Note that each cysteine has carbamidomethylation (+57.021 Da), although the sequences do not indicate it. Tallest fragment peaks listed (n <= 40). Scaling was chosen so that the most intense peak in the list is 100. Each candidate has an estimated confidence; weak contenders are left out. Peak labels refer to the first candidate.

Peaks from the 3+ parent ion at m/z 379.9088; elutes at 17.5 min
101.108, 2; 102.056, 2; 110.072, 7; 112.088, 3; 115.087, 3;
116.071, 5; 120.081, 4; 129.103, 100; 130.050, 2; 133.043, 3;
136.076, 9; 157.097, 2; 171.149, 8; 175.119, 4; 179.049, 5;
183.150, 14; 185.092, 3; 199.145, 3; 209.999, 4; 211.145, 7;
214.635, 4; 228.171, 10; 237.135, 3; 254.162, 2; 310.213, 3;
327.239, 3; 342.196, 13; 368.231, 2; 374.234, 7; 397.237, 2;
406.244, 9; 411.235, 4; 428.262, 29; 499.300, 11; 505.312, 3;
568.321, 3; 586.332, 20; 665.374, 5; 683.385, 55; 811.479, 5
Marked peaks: 683.39 -> y7, 428.26 -> y4, 586.33 -> y6, 342.20 -> y7++, 499.30 -> y5, 228.17 -> b2, 406.24 -> y8++, 171.15 -> internal-VV-CO, 211.15 -> b2-NH3, 374.23 -> precursor-NH3+++, 811.48 -> y8, 665.37 -> y7-H2O, 411.24 -> y4-NH3, 214.64 -> y4++, 505.31 -> y10++, 568.32 -> y6-H2O, 310.21 -> b3-NH3, 327.24 -> b3, 199.15 -> internal-VV, 185.09 -> internal-PS, 112.09 -> immonium R-NH3, 397.24 -> y8-H2O++, 101.11 -> a1, 157.10 -> y2-H2O, 254.16 -> internal-PR
Ranking:
1. KVVKPSAPRVG 0.99
Mods: none | Molecular formula: C51H92N16O13 | Monoisotopic mass: 1136.7030 Da | Error: +1.4 ppm | Bond coverage: 7 of 10 | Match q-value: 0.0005 | Protein match: Large ribosomal subunit protein eL24 (BOX15_Mlig034119g1, A0A267EZK0) | Position in protein: 152-162 | Protein's organism: Macrostomum lignano | Measured neutral mass: 1136.705 Da | Termini: one end was not made by the enzyme

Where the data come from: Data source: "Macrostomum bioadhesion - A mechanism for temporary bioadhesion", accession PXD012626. Source organism: Macrostomum lignano. Sample details: strain: DV1; material: tail tissue; extract: deglycosylated. Proteins were subjected to digestion with Lys-N. Acquired on Q Exactive with HCD.